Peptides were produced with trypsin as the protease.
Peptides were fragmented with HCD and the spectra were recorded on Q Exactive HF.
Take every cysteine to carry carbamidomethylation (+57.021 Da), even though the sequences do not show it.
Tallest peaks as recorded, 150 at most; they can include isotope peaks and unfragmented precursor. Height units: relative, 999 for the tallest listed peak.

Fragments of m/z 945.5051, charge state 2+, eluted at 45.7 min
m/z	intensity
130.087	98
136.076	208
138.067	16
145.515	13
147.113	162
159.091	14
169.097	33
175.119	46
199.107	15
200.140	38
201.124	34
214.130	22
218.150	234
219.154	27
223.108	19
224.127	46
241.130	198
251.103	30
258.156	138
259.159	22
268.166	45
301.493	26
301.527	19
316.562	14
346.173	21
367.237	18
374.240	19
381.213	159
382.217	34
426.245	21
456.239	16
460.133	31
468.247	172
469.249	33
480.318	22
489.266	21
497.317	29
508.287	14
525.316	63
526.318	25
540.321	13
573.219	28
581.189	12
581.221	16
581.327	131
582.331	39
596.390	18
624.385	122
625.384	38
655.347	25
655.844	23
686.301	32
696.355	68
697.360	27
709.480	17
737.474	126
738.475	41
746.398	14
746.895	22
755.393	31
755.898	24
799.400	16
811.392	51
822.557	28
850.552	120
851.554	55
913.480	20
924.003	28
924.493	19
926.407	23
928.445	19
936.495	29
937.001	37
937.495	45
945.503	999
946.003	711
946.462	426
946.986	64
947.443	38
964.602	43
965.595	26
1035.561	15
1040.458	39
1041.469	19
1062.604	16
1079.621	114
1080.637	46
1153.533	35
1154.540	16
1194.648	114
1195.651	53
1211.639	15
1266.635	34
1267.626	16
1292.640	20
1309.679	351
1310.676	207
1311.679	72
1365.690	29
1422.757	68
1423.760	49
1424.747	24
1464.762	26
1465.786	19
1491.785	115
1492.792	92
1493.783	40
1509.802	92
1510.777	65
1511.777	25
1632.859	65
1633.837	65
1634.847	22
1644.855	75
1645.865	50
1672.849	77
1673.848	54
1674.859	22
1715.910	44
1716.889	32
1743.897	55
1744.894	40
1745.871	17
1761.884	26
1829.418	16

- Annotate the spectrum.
  y1 147.113, y2 218.150, y3 381.213, y4 468.247, y5 581.327, y6 696.355, y7 811.392, y8 926.407, y9 1040.458, y10 1153.533, y11 1266.635, y12 1365.690, y13 1464.762, y15 1632.859, b2 258.156, b4 426.245, b5 525.316, b6 624.385, b7 737.474, b8 850.552, b9 964.602, b10 1079.621, b10^2+ 540.321, b11 1194.648, b12 1309.679, b12^2+ 655.347, b13 1422.757, b14 1509.802, b14^2+ 755.393, b15 1672.849, b16 1743.897, y1-NH3 130.087, y2-H2O 200.140, y2-NH3 201.124, b2-NH3 241.130, b5-NH3 508.287, b10-NH3 1062.604, b12-NH3 1292.640, b14-H2O 1491.785, b14-H2O^2+ 746.398, b14-NH3^2+ 746.895, a5 497.317, a6 596.390, a8 822.557, a15 1644.855, precursor-H2O^2+ 936.495, precursor-NH3^2+ 937.001, precursor^2+ 945.503, internal-PA 169.097, internal-SY-CO 223.108, internal-SY 251.103, internal-PAV 268.166, internal-PAVV 367.237, internal-NDDD 460.133, internal-PAVVL 480.318, imm(Y) 136.076, y2 13C 219.154, b2 13C 259.159, y3 13C 382.217, y4 13C 469.249, b5 13C 526.318, y5 13C 582.331, b6 13C 625.384, b12^2+ 13C 655.844, y6 13C 697.360, b7 13C 738.475, b14^2+ 13C 755.898, b8 13C 851.554, precursor-NH3^2+ 13C 937.495, precursor^2+ 13C 946.003, y9 13C 1041.469, y10 13C 1154.540, b11 13C 1195.651, b12 13C 1310.676, b12 13C2 1311.679, b13 13C 1423.760, b14-H2O 13C 1492.792, b14-H2O 13C2 1493.783, a15 13C 1645.865, b15 13C 1673.848, b15 13C2 1674.859, b16 13C 1744.894

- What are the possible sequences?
    TRPAVVLLNDDDLSYAK, probability 99%

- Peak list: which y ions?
  y1, y2, y3, y4, y5, y6, y7, y8, y9, y10, y11, y12, y13 and y15.